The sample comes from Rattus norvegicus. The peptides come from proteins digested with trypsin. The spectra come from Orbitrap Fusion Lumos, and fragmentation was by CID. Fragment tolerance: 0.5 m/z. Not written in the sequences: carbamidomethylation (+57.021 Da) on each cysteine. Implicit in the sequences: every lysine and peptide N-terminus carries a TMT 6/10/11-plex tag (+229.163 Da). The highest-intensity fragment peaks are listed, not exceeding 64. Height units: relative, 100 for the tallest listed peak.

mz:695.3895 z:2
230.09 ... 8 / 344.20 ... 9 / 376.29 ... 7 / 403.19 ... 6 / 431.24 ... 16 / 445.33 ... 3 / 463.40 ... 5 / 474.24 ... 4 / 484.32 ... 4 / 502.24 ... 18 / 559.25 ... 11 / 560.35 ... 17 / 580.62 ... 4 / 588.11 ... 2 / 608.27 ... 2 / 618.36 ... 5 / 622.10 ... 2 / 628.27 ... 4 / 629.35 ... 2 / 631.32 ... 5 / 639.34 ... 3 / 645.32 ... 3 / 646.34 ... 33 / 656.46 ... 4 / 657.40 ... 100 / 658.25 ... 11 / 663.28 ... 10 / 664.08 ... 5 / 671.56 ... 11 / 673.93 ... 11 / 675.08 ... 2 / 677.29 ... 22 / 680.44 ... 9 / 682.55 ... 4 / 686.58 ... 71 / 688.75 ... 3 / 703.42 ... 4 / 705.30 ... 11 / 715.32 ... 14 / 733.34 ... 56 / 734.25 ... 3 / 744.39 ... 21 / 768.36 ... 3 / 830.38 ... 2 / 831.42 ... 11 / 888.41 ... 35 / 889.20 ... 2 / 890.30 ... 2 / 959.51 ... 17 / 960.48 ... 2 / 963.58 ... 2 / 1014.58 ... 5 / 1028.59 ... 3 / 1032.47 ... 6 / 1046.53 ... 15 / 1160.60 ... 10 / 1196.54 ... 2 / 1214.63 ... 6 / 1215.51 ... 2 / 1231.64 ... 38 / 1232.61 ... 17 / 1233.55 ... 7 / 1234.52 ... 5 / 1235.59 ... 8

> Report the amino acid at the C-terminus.
Lysine (K)

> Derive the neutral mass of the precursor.
Mass (neutral) 1388.764 Da, computed as (m/z − 1.00728) × 2.

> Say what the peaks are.
344.20	b1
376.29	y1
403.19	a2
431.24	b2
463.40	y2
474.24	a3
484.32	b3-H2O
502.24	b3
559.25	b4
560.35	y3
618.36	a5
628.27	b5-H2O
639.34	y4-H2O
646.34	b5
657.40	y4
658.25	y4 13C
686.58	precursor-H2O++
705.30	a6
715.32	b6-H2O
733.34	b6
734.25	b6 13C
744.39	y5
830.38	b7
831.42	y6
888.41	y7
959.51	y8
960.48	y8 13C
1014.58	b9
1028.59	y9-H2O
1046.53	y9

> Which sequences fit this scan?
NSAGSSPPSK
Match confidence: 99%